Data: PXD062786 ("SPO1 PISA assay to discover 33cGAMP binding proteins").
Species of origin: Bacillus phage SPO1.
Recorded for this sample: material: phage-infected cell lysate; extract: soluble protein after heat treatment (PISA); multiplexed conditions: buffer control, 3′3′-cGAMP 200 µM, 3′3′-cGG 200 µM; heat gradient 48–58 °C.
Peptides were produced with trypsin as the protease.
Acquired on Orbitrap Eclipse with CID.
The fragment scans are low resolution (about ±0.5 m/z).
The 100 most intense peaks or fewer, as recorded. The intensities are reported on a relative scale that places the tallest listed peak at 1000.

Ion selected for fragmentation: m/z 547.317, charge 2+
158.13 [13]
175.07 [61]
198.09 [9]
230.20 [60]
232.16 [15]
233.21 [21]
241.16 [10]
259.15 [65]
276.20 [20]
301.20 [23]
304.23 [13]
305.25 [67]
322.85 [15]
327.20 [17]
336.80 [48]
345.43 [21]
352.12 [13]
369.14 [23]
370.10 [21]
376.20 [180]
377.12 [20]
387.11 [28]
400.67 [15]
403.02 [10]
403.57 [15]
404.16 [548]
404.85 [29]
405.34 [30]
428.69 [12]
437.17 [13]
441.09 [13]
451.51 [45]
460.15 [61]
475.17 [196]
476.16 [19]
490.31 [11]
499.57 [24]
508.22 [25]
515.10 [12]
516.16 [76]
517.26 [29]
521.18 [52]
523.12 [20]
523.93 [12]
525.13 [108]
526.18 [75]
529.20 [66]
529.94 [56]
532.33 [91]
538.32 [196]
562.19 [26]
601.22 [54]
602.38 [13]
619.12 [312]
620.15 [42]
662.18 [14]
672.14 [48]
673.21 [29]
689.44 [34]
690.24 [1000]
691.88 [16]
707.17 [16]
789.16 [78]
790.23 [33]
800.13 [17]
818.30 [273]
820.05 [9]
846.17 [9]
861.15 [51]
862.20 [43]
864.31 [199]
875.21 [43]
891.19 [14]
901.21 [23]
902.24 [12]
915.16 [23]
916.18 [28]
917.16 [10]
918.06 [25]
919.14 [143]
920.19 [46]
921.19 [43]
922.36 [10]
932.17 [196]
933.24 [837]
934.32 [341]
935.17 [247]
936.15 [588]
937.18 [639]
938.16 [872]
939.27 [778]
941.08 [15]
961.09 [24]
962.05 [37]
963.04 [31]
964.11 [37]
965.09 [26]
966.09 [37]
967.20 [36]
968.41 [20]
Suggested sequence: (tmtpro)-VAGSAQTR
Assignment confidence: 0.99
Mods: a TMTpro tag on the N-terminus; Share of listed intensity explained: 29%; Cleavages seen: 5 of 7; Observed mass: 1092.619 Da; Order taken from the database: S4-Q6
Peak labels: y1 (175.07), a1 (376.20), y3-NH3 (387.11), b1 or y3 (404.16), y4 or b2 (475.17), b3 (532.33), prec-H2O^2 (538.32), y5 (562.19), y6 (619.12), y6 M+1 (620.15), y7 (690.24), b6 (818.30)